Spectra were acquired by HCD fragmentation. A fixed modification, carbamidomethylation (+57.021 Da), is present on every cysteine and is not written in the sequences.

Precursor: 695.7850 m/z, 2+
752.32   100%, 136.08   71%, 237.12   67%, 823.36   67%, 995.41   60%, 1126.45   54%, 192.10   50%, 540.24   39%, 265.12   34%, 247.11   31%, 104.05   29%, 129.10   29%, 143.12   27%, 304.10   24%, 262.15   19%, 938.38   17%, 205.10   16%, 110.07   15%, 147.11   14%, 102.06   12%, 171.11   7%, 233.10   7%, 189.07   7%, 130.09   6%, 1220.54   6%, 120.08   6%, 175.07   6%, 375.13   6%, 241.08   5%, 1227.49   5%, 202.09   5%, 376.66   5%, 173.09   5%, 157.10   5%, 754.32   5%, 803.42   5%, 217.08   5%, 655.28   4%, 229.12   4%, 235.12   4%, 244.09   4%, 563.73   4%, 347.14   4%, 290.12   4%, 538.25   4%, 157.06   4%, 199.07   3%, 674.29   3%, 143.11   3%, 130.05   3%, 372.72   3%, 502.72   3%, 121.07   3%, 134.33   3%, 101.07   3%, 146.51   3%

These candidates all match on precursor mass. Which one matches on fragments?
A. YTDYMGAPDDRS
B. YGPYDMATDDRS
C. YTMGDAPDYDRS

Choice C (YTMGDAPDYDRS). b and y ions that find a matching peak: 5 for A, 2 for B and 12 for C.

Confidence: secure
Fragment matches:
- y2, 262.15
- y4, 540.24
- y5, 655.28
- y6, 752.32
- y6^2, 376.66
- y7, 823.36
- y8, 938.38
- y9, 995.41
- y10, 1126.45
- y10^2, 563.73
- y11, 1227.49
- b2, 265.12
- b2-H2O, 247.11
- a2, 237.12
- int(MG), 189.07
- int(TM-CO), 205.10
- int(TM), 233.10
- int(GDA), 244.09
- int(TMG), 290.12
- int(MGD), 304.10
- int(MGDA), 375.13
- M immonium, 104.05
- Y immonium, 136.08